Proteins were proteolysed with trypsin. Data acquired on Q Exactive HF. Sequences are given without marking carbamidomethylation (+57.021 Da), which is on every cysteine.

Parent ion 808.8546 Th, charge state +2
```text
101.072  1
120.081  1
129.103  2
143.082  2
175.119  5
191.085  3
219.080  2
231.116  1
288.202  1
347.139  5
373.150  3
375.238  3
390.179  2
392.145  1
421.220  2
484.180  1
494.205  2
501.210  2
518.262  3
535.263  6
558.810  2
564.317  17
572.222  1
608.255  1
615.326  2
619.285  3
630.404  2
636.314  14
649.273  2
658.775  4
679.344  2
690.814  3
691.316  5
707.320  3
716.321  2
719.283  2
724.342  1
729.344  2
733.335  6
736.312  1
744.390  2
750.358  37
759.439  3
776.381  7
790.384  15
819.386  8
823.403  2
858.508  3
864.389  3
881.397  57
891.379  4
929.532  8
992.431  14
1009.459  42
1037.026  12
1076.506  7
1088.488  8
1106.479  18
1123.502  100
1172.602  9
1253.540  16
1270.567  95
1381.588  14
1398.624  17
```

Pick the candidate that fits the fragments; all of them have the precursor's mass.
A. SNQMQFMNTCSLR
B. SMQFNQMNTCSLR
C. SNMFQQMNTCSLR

B
b and y ion matches: 8 for A, 16 for B and 10 for C.

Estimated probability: 99%
Peak identities:
ion	m/z
y1	175.119
y2	288.202
y3	375.238
y4	535.263
y5	636.314
y6	750.358
y7	881.397
y8	1009.459
y9	1123.502
y10	1270.567
y11	1398.624
b2	219.080
b3	347.139
b4	494.205
b5	608.255
b6	736.312
y5-17	619.285
y6-17	733.335
y8-17	992.431
y9-17	1106.479
y10-17	1253.540
y11-17	1381.588
y11-18^2	690.814
b6-17	719.283
a2	191.085
int(QFN)	390.179
Q immonium	101.072
F immonium	120.081